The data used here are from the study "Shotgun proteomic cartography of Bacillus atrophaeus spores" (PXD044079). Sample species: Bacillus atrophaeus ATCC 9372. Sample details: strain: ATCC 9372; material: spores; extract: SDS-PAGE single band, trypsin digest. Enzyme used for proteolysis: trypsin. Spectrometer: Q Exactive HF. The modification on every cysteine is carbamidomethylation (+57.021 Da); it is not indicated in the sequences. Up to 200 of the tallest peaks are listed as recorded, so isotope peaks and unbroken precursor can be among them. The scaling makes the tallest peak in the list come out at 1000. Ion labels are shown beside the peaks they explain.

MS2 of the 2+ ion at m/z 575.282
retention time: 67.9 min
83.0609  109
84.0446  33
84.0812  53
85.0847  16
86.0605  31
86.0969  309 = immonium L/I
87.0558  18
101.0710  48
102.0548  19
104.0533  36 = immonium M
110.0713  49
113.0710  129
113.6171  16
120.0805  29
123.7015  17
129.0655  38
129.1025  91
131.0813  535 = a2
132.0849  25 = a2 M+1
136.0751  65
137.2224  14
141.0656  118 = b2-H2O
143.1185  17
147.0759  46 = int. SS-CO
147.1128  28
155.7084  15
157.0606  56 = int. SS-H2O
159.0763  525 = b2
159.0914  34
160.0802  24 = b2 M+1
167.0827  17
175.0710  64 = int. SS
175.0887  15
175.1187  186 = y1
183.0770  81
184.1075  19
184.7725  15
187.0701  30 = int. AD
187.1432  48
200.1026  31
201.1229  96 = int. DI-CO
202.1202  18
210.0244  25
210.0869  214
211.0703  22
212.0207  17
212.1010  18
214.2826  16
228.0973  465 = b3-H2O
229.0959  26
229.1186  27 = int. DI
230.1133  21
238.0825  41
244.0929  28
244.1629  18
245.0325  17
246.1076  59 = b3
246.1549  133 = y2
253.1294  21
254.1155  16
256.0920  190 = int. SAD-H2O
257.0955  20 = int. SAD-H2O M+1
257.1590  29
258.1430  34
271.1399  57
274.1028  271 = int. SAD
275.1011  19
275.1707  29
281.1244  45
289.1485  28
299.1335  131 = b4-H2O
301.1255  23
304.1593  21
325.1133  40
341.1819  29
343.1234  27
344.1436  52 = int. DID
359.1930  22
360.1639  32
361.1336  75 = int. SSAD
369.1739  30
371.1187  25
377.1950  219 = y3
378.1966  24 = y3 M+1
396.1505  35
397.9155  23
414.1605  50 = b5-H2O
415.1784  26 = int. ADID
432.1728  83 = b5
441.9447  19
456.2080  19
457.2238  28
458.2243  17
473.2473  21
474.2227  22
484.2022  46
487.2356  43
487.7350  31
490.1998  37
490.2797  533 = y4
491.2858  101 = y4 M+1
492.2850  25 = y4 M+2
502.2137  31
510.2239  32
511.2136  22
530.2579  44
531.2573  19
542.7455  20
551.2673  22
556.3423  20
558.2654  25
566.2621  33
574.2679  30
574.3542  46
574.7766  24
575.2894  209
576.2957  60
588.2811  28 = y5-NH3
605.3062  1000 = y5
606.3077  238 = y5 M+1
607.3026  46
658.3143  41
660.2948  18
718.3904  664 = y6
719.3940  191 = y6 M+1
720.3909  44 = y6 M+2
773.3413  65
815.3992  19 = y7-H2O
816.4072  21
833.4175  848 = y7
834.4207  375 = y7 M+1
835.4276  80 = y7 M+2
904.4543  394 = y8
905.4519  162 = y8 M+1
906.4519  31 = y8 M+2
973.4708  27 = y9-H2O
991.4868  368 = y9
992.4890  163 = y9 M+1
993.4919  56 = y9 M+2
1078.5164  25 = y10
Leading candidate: ASSADIDLMAR [99%]
Molecular formula: C46H80N14O18S; Theoretical neutral mass: 1148.5496 Da; Backbone bonds with an ion: 10 of 10; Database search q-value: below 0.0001; From protein: Cell wall hydrolase (BATR1942_19960, A0ABM5M444); Order not shown by the fragments: none